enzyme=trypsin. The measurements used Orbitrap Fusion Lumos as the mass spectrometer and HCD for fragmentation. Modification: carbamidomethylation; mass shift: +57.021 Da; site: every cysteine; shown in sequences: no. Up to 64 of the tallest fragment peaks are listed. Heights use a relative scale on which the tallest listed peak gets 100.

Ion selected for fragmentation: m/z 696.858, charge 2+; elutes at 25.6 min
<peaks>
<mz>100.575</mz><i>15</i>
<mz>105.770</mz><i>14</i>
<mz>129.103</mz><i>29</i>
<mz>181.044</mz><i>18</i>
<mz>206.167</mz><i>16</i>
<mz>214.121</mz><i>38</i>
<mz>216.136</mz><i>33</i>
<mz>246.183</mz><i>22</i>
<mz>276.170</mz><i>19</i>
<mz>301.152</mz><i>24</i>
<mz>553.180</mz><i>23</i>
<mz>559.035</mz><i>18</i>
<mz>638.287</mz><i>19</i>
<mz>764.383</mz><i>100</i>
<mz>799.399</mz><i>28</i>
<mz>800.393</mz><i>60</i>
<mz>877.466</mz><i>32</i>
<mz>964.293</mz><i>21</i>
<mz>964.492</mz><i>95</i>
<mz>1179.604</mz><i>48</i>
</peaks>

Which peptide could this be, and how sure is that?
VNSQSISSSQEVK (confidence 99%)

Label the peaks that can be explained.
- 764.383: y7
- 964.492: y9
- 1179.604: y11
- 214.121: b2
- 877.466: y8
- 129.103: y1-H2O
- 301.152: b3
- 246.183: y2

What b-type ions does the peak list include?
b2 and b3.

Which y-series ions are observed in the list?
y2, y7, y8, y9 and y11.

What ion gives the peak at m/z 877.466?
That peak, m/z 877.466, is y8: the last 8 residues (ISSSQEVK), charge 1+.

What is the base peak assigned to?
m/z 764.383 is labelled y7, which refers to the last 7 residues (SSSQEVK), charge 1+.